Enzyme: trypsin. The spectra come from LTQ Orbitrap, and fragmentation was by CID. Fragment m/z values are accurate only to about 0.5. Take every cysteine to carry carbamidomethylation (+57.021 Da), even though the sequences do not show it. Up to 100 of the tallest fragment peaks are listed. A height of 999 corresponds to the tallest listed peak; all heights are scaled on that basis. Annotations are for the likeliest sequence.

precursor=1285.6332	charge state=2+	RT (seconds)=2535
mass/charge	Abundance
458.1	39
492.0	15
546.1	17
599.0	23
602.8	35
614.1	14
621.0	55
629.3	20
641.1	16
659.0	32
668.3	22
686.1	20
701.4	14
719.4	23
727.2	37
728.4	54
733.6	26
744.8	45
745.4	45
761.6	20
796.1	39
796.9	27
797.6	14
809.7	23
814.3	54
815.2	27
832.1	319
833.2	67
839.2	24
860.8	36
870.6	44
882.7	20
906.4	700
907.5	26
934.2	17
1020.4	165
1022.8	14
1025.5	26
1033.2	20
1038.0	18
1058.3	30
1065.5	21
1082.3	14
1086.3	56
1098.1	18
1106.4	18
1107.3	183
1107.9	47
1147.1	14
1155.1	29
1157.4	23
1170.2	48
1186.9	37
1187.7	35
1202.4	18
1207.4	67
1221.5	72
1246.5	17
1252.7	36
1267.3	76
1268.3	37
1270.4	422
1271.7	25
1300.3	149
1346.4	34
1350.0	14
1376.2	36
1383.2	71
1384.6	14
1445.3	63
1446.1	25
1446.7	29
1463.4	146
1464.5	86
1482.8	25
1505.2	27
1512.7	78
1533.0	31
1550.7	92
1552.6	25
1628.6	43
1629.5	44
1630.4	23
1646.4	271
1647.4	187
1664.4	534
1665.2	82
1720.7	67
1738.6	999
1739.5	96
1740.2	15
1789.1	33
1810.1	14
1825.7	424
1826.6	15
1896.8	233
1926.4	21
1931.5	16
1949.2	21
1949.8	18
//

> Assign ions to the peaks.
y5: 621.0
y8: 906.4
y9: 1020.4
y10: 1107.3
y11: 1270.4
y13: 1512.7
y15: 1738.6
y16: 1825.7
y17: 1896.8
y19 2+: 1086.3
y21 2+: 1207.4
b7: 745.4
b8: 832.1
b10: 1058.3
b12: 1300.3
b13: 1463.4
b14: 1550.7
b15: 1664.4
b18: 1949.8
y15-H2O: 1720.7
b7-H2O: 727.2
b7-NH3: 728.4
b8-H2O: 814.3
b15-H2O: 1646.4
b8 M+1: 833.2
y8 M+1: 907.5
b13 M+1: 1464.5
b15-H2O M+1: 1647.4
b15 M+1: 1665.2
y15 M+1: 1739.5
y16 M+1: 1826.6

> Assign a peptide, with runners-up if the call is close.
GVIEQFASPEEIYSNPSTEFVAR
Confidence in the match: 99%

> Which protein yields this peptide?
Putative spermidine/putrescine transport system ATP-binding protein (C8U37_11316, A0A2T5IIE2), residues 211 to 233.

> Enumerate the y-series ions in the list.
y5, y8, y9, y10, y11, y13, y15, y16, y17, y19 and y21.

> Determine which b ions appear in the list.
b7, b8, b10, b12, b13, b14, b15 and b18.